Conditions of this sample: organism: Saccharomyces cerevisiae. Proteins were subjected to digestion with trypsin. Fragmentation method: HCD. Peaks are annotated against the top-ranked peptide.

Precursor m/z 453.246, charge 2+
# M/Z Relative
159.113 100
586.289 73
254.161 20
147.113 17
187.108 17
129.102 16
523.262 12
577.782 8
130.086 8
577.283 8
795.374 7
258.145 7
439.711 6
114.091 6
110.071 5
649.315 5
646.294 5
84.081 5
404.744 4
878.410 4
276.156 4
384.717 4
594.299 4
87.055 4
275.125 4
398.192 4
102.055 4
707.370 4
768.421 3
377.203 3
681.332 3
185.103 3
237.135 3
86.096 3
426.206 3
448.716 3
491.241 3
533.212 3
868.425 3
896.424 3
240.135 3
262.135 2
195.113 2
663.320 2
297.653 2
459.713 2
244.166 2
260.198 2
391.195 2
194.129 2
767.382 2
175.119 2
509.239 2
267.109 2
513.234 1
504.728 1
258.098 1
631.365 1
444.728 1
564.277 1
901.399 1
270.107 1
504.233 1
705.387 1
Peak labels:
147.113: y1 +K
260.198: y2 +L
631.365: y5 +EEL
768.421: y6 +H
384.717: y6 2+
275.125: b2 +HH
533.212: b4 +EE
267.109: b4 2+
646.294: b5 +L
129.102: y1-H2O
130.086: y1-NH3
444.728: prec-NH3 2+
84.081: immonium K-NH3
86.096: immonium L/I
102.055: immonium E
110.071: immonium H
Proposed peptide: HHEELLK (strong)
Mods: none
Calculated mass: 904.4767 Da
Intensity explained: 19%
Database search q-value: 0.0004
Residues whose order the peaks leave open: none